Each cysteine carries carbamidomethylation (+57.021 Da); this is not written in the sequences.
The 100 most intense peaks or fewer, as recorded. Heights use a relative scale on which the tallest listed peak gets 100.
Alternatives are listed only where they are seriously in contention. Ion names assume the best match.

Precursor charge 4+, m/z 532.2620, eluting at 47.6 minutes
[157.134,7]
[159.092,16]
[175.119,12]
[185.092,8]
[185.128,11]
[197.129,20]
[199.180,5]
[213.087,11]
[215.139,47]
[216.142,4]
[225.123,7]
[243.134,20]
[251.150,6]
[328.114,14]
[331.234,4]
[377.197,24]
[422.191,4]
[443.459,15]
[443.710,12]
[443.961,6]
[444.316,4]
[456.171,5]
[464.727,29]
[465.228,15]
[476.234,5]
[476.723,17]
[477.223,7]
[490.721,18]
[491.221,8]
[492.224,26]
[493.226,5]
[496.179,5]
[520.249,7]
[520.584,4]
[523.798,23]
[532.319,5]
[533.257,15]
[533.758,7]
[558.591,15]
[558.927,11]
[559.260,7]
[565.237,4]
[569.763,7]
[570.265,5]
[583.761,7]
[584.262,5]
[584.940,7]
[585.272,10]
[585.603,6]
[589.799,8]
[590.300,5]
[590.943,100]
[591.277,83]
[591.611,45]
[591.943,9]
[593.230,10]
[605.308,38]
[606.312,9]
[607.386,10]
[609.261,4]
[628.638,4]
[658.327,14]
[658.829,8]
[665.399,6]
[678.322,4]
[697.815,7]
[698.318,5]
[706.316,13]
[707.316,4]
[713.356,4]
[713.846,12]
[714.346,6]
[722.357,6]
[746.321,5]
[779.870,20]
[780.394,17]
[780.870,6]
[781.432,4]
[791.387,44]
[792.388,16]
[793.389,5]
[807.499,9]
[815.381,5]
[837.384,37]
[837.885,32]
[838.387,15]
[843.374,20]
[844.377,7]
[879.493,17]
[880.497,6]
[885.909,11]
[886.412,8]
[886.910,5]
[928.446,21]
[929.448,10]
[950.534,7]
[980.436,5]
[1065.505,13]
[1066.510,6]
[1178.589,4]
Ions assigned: W immonium at 159.092, y(1) at 175.119, int. PD-CO at 185.092, int. PD at 213.087, a(2) at 215.139, a(2) isotope at 216.142, b(2)-H2O at 225.123, b(2) at 243.134, int. HL at 251.150, int. PDD at 328.114, y(3) at 377.197, y(14)^4+ at 443.459, y(14)^4+ isotope at 443.710, y(14)^4+ 2nd isotope at 443.961, int. PDDQ at 456.171, y(7)^2+ at 464.727, y(7)^2+ isotope at 465.228, y(4) at 492.224, y(4) isotope at 493.226, int. DDQH at 496.179, y(12)^3+ at 520.249, y(12)^3+ isotope at 520.584, y(13)^3+ at 558.591, y(13)^3+ isotope at 558.927, y(13)^3+ 2nd isotope at 559.260, y(9)^2+ at 589.799, y(9)^2+ isotope at 590.300, y(14)^3+ at 590.943, y(14)^3+ isotope at 591.277, y(14)^3+ 2nd isotope at 591.611, y(14)^3+ 3rd isotope at 591.943, int. PDDQH at 593.230, y(5) at 605.308, y(5) isotope at 606.312, y(15)^3+ at 628.638, y(10)^2+ at 658.327, y(10)^2+ isotope at 658.829, int. PDDQHL at 706.316, int. PDDQHL isotope at 707.316, y(11)-H2O^2+ at 713.356, y(11)-NH3^2+ at 713.846, y(11)-NH3^2+ isotope at 714.346, y(11)^2+ at 722.357, y(12)^2+ at 779.870, y(6) at 791.387, y(6) isotope at 792.388, y(6) 2nd isotope at 793.389, y(13)^2+ at 837.384, y(13)^2+ isotope at 837.885, y(13)^2+ 2nd isotope at 838.387, y(14)^2+ at 885.909, y(14)^2+ isotope at 886.412, y(14)^2+ 2nd isotope at 886.910, y(7) at 928.446, y(7) isotope at 929.448, y(8) at 1065.505, y(8) isotope at 1066.510, y(9) at 1178.589
Sequence: ELLPDDQHLHHWLDMAR
Confidence: very strong, 99%
Alternative assignments: none close
Modifications: none; Formula: C94H140N28O27S; Calculated mass: 2125.0163 Da; Error: +1.2 ppm; Intensity explained: 73%; Protein match: Urocanate hydratase (hutU, Q7N295); Organism: Photorhabdus laumondii

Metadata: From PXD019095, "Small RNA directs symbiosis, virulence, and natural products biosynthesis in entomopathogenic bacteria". Organism(s): Photorhabdus laumondii. The enzyme used for digestion was trypsin. Source instrument: Q Exactive.